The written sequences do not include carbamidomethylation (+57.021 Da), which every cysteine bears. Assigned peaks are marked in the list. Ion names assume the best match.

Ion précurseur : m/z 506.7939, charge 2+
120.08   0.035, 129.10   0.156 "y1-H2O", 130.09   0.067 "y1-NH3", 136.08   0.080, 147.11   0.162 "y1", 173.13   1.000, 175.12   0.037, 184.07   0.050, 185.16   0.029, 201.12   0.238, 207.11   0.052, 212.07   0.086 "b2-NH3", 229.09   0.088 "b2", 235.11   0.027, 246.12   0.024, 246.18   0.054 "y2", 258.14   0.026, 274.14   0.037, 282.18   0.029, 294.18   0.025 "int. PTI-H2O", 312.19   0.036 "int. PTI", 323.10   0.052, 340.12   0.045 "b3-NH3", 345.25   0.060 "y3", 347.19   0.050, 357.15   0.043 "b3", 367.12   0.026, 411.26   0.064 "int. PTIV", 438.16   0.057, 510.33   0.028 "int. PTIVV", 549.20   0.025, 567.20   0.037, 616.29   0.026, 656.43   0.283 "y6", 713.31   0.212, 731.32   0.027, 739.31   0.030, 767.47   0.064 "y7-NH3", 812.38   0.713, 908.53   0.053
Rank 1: NNQPTIVVK
ID confidence: confident, 99%
Lower-ranked matches: -
Calculated monoisotopic mass: 1011.5713 Da
Precursor error: +1.9 ppm
Explained intensity: 30%
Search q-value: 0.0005
Order not shown by the fragments: P4-I6

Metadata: The digestion used trypsin. Fragmentation type: HCD.